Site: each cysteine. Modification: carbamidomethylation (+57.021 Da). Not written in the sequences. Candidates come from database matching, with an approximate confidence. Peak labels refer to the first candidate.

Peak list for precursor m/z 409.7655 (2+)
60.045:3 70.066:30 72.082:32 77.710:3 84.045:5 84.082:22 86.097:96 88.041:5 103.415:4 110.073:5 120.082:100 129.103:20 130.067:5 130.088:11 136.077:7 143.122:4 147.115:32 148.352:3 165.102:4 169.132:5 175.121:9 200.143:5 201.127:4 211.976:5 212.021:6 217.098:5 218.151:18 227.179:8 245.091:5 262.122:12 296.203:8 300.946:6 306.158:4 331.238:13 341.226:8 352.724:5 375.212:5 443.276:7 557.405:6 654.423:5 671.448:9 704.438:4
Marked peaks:
147.115,y1 +K
218.151,y2 +A
331.238,y3 +I
557.405,y5 +LI
671.448,y6 +N
262.122,b2 +FN
375.212,b3 +L
129.103,y1-H2O
130.088,y1-NH3
200.143,y2-H2O
201.127,y2-NH3
654.423,y6-NH3
245.091,b2-NH3
227.179,internal LI
84.082,Imm-K-NH3
86.097,Imm-L/I
120.082,Imm-F
Assignment: FNLIIAK (99%)
Modifications: none; Elemental formula: C40H67N9O9; Calculated mass: 817.5062 Da; Backbone bonds with an ion: 6 of 6; Observed mass: 817.516 Da; Order taken from the database: none

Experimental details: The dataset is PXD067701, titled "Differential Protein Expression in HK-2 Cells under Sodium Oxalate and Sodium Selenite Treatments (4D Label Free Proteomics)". This one is from Homo sapiens. Urea lysis, FASP trypsin digestion; nanoLC (EASY nLC 1200, 30 cm C18, 150 min gradient) on Q Exactive HF-X, data-dependent acquisition, HCD top 60. The sample: strain: HK-2; material: cells. The proteins underwent trypsin digestion. The experiment used HCD for fragmentation.